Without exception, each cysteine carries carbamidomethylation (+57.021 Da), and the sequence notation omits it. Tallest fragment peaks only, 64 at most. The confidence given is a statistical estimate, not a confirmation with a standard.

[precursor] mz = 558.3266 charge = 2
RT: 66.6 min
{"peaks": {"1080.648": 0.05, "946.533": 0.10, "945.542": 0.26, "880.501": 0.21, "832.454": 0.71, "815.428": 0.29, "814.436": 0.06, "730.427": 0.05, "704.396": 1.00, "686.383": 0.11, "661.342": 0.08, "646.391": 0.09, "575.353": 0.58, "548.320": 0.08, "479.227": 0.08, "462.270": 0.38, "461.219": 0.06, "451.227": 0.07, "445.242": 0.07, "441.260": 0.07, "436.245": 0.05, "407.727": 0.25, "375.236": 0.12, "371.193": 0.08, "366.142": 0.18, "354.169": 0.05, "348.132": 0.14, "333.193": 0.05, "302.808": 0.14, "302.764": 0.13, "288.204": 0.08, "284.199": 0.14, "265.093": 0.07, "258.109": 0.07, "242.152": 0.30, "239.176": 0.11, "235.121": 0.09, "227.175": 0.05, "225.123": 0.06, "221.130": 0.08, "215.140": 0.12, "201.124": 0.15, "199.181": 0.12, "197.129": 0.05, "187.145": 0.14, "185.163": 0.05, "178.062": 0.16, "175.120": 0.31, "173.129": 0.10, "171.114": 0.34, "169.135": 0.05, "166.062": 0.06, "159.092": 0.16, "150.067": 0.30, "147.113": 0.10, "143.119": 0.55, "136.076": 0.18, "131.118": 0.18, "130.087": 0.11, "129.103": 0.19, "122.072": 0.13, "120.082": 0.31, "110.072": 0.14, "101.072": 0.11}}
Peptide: GLLQELSSIR
Confidence in the match: 99%
PTMs: none | Formula: C48H86N14O16 | Theoretical neutral mass: 1114.6346 Da | Error: +3.6 ppm | Bonds covered: 8 of 9 | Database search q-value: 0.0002 | Order taken from the database: G1-L2
Assigned peaks:
101.072: imm Q
143.119: a2
171.114: b2
173.129: internal LS-CO
175.120: y1
199.181: internal LL-CO
201.124: internal LS
227.175: internal LL
242.152: internal LQ
258.109: internal QE
284.199: b3
288.204: y2
371.193: internal LQE
375.236: y3
407.727: y7-H2O++
445.242: y4-NH3
462.270: y4
575.353: y5
686.383: y6-H2O
704.396: y6
815.428: y7-NH3
832.454: y7
945.542: y8

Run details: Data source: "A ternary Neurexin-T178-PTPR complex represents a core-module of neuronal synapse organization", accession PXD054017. The study's record names Mus musculus and Rattus norvegicus. The digesting enzyme was trypsin. Tandem mass spectra were obtained by HCD.